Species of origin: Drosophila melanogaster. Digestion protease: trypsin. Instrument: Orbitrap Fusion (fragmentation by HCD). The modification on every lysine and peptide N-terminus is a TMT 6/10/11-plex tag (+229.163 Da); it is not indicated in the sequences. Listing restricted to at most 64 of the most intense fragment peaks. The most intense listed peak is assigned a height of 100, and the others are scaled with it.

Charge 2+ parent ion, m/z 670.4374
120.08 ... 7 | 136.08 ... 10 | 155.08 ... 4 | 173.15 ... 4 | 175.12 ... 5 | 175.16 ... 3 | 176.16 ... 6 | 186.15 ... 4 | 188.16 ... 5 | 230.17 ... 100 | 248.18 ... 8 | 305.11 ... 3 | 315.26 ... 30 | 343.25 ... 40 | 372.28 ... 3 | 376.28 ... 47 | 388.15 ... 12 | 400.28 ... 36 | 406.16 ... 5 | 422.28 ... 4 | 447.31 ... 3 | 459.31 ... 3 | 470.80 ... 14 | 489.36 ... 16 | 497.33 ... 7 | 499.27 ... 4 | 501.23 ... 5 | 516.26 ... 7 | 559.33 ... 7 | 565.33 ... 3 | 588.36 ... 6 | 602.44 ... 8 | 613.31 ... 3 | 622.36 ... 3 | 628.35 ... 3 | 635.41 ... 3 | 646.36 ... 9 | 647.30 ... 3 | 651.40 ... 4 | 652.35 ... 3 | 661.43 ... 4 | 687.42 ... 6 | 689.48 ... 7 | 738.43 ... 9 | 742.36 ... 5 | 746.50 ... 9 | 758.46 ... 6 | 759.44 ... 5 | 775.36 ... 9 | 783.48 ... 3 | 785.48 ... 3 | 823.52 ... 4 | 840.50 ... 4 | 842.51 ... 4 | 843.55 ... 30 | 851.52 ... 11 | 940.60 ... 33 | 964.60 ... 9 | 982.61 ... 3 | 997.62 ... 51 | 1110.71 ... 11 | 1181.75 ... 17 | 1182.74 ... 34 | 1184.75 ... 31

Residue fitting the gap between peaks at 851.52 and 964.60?
The spacing of 113.08 matches leucine or isoleucine (L/I), whose residue mass is 113.08.

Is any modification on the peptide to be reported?
Modifications to report: none.

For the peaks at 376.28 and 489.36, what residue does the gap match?
Gap of 113.08 observed, consistent with residue mass 113.08 for leucine or isoleucine (L/I).

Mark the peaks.
376.28,y1
489.36,y2
602.44,y3
689.48,y4
746.50,y5
843.55,y6
422.28,y6^2+
940.60,y7
470.80,y7^2+
997.62,y8
343.25,b1
400.28,b2
497.33,b3
651.40,b5
738.43,b6
851.52,b7
964.60,b8
315.26,a1
372.28,a2
823.52,a7
661.43,parent-18^2+
155.08,int GP
565.33,int PPGSLL
230.17,tag ion

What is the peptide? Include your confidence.
LGPPGSLLK
Estimated confidence: very high
Other contenders: nothing close

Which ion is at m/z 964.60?
That's b8 at m/z 964.60, in other words the first 8 residues (LGPPGSLL), charge 1+.

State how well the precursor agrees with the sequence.
Calculation gives m/z 670.4393, hence an error of -2.8 ppm.